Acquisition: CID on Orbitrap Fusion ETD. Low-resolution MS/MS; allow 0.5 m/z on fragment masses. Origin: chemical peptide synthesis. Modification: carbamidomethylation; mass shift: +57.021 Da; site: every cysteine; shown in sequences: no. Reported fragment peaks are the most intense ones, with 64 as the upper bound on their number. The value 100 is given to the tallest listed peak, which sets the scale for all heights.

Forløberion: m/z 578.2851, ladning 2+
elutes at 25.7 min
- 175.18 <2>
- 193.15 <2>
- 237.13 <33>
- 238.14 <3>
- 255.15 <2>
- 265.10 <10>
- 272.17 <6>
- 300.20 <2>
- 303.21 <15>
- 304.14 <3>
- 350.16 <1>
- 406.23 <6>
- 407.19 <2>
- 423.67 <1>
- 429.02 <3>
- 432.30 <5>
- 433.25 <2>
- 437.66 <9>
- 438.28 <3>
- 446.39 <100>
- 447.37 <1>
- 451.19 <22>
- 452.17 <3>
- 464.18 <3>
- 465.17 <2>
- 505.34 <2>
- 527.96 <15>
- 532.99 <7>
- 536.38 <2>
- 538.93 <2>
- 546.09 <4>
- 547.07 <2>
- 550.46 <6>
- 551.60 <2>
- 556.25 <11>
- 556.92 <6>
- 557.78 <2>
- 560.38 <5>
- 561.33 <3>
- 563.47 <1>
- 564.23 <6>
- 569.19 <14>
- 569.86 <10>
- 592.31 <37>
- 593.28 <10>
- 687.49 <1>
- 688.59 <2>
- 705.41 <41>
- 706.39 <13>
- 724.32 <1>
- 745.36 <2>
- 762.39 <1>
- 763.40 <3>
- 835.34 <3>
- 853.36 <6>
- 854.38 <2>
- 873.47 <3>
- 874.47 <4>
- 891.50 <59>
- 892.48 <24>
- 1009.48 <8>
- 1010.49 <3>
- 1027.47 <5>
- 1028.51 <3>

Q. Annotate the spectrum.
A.
ion	m/z
a(2)	237.13
b(2)	265.10
y(2)	303.21
y(3)	432.30
y(6)++	446.39
b(3)	451.19
b(3) M+1	452.17
y(7)++	527.96
a(4)	536.38
b(4)	564.23
precursor-H2O++	569.19
y(4)	592.31
y(4) M+1	593.28
y(5)	705.41
y(5) M+1	706.39
b(5)	724.32
b(6)-H2O	835.34
b(6)	853.36
b(6) M+1	854.38
y(6)-H2O	873.47
y(6)-NH3	874.47
y(6)	891.50
y(6) M+1	892.48
b(7)	1009.48
b(7) M+1	1010.49

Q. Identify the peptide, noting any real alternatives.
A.
1. TYWICERK, probability 99%

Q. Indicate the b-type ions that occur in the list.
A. b2, b3, b4, b5, b6 and b7.

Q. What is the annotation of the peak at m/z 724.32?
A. Assignment for m/z 724.32: b(5), i.e. the first 5 residues (TYWIC), charge 1+.

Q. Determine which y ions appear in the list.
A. y2, y3, y4, y5, y6 and y7.

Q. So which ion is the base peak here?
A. Ion y(6)++ is the peak at m/z 446.39: the last 6 residues (WICERK), charge 2+.